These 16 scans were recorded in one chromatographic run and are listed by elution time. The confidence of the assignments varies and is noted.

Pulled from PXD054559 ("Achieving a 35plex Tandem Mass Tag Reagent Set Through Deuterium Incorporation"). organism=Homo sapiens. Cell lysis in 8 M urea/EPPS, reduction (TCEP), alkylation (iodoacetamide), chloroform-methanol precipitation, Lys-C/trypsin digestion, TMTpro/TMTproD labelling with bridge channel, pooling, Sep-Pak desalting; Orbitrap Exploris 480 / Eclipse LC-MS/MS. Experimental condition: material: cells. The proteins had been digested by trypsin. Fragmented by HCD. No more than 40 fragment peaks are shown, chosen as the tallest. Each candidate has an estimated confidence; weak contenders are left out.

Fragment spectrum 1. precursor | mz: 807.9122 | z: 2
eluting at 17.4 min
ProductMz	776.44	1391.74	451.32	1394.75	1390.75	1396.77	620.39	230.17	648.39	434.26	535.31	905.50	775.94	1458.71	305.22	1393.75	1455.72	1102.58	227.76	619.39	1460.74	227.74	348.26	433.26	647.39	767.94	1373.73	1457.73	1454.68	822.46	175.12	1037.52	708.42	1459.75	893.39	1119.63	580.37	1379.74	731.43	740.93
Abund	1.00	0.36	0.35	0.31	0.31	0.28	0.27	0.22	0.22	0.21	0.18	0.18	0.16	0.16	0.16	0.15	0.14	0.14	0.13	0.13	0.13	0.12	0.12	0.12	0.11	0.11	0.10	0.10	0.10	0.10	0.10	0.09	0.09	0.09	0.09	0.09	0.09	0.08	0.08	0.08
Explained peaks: -
Putative peptide: no peptide assigned
Observed mass: 1613.810 Da

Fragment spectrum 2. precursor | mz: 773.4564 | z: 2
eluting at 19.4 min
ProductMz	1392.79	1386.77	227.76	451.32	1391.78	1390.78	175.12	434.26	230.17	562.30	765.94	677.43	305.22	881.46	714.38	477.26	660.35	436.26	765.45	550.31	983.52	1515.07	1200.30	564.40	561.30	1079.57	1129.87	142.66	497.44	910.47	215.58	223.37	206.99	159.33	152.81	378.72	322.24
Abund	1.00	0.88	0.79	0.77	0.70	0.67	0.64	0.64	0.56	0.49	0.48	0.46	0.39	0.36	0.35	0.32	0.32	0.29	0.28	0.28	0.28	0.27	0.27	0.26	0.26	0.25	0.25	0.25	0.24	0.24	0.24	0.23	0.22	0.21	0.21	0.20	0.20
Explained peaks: -
Putative peptide: none found
Observed mass: 1544.898 Da

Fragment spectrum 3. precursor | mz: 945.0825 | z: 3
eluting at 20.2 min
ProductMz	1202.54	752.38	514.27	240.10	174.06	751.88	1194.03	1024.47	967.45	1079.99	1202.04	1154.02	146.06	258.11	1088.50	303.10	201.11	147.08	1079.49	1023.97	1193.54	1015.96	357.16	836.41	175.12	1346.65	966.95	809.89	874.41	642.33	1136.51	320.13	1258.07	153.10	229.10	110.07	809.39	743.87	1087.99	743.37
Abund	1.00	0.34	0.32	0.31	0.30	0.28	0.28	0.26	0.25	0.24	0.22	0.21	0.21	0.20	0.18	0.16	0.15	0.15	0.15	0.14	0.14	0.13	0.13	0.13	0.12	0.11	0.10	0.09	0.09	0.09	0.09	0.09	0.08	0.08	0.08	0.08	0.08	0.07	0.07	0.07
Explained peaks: y1 = 175.12; y5 = 514.27; y6 = 642.33; y8 = 836.41; y11 = 1079.49; y12 = 1136.51; y14 = 1346.65; y15++ = 751.88; y16++ = 809.39; y19++ = 966.95; y20++ = 1023.97; y21++ = 1087.99; y23++ = 1202.04; b1 = 174.06; b2 = 303.10; y15-NH3++ = 743.37; y23-NH3++ = 1193.54; a1 = 146.06; internal QPM = 357.16; H immonium = 110.07; y15-NH3++ iso1 = 743.87; y15++ iso1 = 752.38; y16++ iso1 = 809.89; y20++ iso1 = 1024.47; y23-NH3++ iso1 = 1194.03
Putative peptide: [+42.0106]-MEQPMQNGEEDRPLGGGEGHQPAGNR, 99%
From protein: Protein BEX3 (BEX3, Q00994)
Observed mass: 2832.226 Da
Order taken from the database: P4-M5, G8-E10, P13-L14, G16-E18, G19-H20, P22-N25

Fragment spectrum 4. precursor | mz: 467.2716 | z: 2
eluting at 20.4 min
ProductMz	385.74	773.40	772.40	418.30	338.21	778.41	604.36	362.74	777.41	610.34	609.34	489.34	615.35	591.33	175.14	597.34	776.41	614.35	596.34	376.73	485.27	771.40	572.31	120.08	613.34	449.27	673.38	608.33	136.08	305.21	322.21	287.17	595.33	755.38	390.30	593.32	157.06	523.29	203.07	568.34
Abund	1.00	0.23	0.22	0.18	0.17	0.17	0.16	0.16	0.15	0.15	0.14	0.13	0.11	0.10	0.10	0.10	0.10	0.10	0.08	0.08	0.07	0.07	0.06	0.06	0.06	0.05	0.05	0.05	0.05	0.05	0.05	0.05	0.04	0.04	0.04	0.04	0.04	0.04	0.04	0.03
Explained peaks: -
Putative peptide: unassigned
Observed mass: 932.529 Da

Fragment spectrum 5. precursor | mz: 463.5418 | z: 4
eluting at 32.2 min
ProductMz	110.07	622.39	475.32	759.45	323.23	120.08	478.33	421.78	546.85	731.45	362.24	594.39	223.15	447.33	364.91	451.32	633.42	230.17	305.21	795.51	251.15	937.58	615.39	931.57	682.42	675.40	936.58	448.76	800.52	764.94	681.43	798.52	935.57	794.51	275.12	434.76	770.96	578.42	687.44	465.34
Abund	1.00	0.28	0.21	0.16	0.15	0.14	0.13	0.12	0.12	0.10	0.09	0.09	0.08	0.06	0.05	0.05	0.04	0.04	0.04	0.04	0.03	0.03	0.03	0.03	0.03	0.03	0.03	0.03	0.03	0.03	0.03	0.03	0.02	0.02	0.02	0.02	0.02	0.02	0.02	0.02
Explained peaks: -
Putative peptide: no reliable match
Observed mass: 1850.138 Da

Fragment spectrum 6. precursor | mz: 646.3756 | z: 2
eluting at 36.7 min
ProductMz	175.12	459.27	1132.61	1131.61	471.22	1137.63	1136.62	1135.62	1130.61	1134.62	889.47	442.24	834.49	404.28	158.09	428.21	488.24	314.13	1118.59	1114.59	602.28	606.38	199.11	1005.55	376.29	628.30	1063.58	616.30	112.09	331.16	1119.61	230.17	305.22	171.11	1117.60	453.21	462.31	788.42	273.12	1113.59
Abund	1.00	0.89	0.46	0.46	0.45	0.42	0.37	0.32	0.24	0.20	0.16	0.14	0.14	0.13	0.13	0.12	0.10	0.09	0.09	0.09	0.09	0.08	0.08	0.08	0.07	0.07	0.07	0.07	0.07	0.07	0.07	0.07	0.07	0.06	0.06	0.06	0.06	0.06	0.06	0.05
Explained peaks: -
Putative peptide: unassigned
Observed mass: 1290.737 Da

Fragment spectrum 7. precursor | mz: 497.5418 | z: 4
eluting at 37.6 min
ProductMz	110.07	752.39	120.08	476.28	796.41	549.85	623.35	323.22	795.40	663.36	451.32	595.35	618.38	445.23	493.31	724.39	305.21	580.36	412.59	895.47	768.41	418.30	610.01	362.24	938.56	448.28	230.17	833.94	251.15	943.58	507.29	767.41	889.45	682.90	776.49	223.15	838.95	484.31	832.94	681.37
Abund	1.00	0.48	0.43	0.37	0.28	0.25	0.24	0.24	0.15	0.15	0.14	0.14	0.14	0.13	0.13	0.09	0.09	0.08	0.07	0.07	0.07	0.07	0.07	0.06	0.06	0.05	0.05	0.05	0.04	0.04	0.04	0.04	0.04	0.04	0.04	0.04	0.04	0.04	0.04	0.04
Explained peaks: -
Putative peptide: not identified
Observed mass: 1986.138 Da

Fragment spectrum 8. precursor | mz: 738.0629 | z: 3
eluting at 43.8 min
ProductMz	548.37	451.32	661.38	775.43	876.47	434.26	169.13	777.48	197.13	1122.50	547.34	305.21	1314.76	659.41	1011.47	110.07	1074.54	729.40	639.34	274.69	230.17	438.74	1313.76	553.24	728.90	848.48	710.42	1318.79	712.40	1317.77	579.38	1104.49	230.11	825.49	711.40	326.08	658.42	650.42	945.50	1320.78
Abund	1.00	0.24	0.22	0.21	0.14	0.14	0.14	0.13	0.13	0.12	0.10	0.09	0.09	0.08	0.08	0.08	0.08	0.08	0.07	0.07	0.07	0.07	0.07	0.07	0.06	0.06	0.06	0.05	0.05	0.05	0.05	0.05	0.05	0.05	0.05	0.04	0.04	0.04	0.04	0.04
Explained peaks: -
Putative peptide: unassigned
Observed mass: 2211.167 Da

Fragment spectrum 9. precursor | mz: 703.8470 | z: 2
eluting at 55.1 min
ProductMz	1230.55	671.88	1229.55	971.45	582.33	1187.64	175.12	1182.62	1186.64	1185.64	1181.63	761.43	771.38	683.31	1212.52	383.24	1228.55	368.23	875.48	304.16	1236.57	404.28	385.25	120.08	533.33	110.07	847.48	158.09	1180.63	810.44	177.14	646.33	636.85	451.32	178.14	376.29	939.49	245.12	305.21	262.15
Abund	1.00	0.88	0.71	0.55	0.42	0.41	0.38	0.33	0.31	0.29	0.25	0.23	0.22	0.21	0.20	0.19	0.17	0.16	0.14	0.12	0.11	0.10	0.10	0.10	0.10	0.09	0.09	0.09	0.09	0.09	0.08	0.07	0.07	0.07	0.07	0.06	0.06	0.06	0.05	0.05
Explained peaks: -
Putative peptide: no confident match
Observed mass: 1405.679 Da

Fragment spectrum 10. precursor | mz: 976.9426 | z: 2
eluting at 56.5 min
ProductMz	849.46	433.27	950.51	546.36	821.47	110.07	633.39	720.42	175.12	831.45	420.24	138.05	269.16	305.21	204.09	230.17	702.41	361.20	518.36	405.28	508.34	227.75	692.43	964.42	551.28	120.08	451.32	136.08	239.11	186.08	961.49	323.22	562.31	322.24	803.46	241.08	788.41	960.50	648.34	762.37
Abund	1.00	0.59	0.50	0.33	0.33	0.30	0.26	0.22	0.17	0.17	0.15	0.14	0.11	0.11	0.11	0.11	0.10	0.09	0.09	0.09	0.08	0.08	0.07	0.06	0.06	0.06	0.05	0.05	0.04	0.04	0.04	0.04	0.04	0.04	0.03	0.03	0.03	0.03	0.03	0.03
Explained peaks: -
Putative peptide: no reliable match
Observed mass: 1951.871 Da

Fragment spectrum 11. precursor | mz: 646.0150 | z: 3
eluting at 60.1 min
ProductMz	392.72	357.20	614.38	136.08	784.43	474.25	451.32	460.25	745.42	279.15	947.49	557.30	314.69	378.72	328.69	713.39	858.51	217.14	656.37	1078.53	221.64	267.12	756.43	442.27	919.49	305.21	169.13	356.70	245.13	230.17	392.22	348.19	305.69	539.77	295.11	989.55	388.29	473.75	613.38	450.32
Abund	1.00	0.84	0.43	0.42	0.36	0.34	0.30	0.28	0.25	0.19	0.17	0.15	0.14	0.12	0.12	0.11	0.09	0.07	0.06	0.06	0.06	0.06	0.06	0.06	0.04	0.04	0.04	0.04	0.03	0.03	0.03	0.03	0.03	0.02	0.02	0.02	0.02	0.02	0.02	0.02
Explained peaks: y1 = 451.32; y2 = 614.38; y3 = 745.42; y4 = 858.51; y5 = 989.55; b1 = 442.27; b1++ = 221.64; b2 = 557.30; b2++ = 279.15; b3 = 656.37; b3++ = 328.69; b4 = 713.39; b4++ = 357.20; b5 = 784.43; b5++ = 392.72; b6 = 947.49; b6++ = 474.25; b7 = 1078.53; b7++ = 539.77; b4-H2O++ = 348.19; a5 = 756.43; a6 = 919.49; internal ML-CO = 217.14; internal ML = 245.13; internal YM-CO = 267.12; internal YM = 295.11; Y immonium = 136.08; intact tag = 305.21
Putative peptide: [+304.2071]-HDVGAYMLMYK[+304.2071], 99%
From protein: DNA-dependent protein kinase catalytic subunit (PRKDC, P78527)
Observed mass: 1935.023 Da
Order taken from the database: none

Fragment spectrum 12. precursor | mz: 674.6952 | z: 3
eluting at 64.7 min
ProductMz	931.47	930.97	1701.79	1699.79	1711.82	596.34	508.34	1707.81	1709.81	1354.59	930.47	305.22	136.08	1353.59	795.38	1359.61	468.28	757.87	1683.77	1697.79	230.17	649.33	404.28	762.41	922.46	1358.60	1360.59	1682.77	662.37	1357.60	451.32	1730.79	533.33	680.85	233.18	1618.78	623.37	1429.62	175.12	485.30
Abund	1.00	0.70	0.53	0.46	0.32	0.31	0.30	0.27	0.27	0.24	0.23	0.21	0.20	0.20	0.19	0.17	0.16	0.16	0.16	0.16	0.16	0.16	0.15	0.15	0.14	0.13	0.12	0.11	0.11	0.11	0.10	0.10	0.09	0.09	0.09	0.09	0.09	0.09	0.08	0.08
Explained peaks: -
Putative peptide: no reliable match
Observed mass: 2021.064 Da

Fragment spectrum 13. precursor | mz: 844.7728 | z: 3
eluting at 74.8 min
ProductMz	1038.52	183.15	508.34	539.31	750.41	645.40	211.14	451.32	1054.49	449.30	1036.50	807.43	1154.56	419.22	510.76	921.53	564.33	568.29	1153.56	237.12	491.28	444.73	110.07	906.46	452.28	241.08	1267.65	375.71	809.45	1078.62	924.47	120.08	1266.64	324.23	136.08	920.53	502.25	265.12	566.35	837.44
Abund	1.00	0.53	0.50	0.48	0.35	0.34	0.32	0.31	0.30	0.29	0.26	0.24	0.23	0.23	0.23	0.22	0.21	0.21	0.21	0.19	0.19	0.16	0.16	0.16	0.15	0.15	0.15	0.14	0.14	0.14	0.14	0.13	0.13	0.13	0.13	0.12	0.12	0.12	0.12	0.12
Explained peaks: -
Putative peptide: unidentified
Observed mass: 2531.297 Da

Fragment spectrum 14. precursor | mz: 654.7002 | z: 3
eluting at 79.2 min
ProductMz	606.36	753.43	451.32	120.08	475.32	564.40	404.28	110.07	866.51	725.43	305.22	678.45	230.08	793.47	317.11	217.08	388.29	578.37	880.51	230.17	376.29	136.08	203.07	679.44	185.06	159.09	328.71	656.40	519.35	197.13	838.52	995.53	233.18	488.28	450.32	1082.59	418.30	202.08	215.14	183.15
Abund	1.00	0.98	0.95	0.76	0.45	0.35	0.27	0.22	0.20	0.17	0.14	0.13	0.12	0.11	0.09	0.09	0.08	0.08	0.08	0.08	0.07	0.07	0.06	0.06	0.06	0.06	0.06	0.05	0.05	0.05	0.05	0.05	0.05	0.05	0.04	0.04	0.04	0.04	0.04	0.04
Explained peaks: y1 = 451.32; y2 = 564.40; y3 = 678.45; b1 = 404.28; b2 = 475.32; b3 = 606.36; b4 = 753.43; b5 = 866.51; b7 = 1082.59; a1 = 376.29; a3 = 578.37; a4 = 725.43; a5 = 838.52; internal DS-H2O = 185.06; internal LT-H2O = 197.13; internal SN = 202.08; internal DS = 203.07; internal LT = 215.14; internal TD = 217.08; internal DSN = 317.11; F immonium = 120.08; intact tag = 305.22
Putative peptide: [+304.2071]-VAMFLTDSNNIK[+304.2071] as its M+1 isotope, 90%
Observed mass: 1961.079 Da (M+1 peak)
Order taken from the database: T6-D7, S8-N9

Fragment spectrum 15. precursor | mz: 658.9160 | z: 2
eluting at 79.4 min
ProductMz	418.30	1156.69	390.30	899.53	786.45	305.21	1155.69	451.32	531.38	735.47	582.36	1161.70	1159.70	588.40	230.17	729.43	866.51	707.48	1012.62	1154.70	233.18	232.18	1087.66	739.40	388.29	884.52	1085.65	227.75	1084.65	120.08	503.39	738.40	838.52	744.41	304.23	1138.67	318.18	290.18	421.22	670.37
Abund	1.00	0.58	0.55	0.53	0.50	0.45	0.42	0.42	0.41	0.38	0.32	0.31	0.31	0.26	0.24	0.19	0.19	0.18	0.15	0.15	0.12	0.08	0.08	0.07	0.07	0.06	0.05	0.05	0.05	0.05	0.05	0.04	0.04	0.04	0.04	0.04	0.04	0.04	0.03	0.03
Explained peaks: -
Putative peptide: no confident match
Observed mass: 1315.817 Da

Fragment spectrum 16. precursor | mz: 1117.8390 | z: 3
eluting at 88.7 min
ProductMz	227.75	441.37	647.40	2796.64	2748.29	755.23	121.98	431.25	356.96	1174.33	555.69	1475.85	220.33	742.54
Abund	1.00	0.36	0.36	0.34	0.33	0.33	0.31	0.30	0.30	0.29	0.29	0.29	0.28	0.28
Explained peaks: -
Putative peptide: unknown
Observed mass: 3350.495 Da